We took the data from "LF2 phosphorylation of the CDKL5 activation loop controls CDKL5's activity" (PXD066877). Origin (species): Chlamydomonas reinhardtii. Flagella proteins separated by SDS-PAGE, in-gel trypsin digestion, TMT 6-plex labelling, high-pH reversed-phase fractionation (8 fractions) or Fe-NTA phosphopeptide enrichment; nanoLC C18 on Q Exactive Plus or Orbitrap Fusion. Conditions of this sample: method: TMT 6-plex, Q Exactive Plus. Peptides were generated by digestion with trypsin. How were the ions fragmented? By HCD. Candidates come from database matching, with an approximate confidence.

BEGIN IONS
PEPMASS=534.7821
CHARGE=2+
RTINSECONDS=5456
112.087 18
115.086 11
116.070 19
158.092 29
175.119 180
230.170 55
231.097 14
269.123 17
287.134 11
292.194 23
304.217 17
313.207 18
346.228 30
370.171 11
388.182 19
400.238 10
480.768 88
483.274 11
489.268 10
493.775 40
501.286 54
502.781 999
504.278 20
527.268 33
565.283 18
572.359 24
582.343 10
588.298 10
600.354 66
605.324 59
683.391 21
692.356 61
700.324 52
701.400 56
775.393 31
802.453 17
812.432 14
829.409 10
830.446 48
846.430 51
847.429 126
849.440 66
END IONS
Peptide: [+229.1629]-M[+15.9949]STVTER (confidence 0.99)
Mods: a TMT 6/10/11-plex tag on the N-terminus and oxidation on M1 | Calculated monoisotopic mass: 1067.5484 Da | Error: +1.2 ppm | Explained intensity: 69% | Bond coverage: 4 of 6 | Protein: Uncharacterized protein (CHLRE_01g009500v5, A0A2K3E5B6) | Location: 146-152 | Taxon: Chlamydomonas reinhardtii | Measured neutral mass: 1067.550 Da
Interpreted peaks: 112.09 = imm(R-NH3) | 158.09 = y1-NH3 | 175.12 = y1 | 230.17 = intact tag | 287.13 = y2-NH3 | 388.18 = y3-NH3 | 400.24 = b2-CH4SO | 501.29 = b3-CH4SO | 502.78 = precursor-CH4SO²⁺ | 504.28 = y4 | 565.28 = b3 | 588.30 = y5-NH3 | 600.35 = b4-CH4SO | 605.32 = y5 | 692.36 = y6 | 701.40 = b5-CH4SO | 830.45 = b6-CH4SO